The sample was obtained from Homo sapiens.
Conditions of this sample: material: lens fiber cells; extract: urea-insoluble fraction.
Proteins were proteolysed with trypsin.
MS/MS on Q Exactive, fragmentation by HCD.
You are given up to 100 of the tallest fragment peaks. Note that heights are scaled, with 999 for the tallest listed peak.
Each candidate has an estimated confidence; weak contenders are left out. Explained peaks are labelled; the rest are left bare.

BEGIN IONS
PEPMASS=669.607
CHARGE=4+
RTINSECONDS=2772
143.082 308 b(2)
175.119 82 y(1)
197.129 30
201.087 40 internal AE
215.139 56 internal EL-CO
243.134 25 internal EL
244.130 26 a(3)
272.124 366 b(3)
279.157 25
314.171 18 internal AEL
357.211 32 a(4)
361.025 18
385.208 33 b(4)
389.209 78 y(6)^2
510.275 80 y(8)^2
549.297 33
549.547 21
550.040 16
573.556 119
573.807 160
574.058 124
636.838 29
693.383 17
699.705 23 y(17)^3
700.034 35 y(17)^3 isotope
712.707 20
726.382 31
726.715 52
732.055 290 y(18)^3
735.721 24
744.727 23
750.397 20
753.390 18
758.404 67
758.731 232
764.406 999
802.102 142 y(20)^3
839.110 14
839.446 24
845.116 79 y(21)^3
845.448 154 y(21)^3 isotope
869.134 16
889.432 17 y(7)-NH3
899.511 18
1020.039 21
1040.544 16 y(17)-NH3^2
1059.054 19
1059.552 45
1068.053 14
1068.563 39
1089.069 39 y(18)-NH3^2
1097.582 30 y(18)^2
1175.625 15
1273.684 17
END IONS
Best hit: AAELPPGNYRLVVFELENFQGRR
Reliability: fairly high
Modifications: none
Formula: C121H187N35O34
Theoretical neutral mass: 2674.3980 Da
Species: Homo sapiens
Measured neutral mass: 2674.399 Da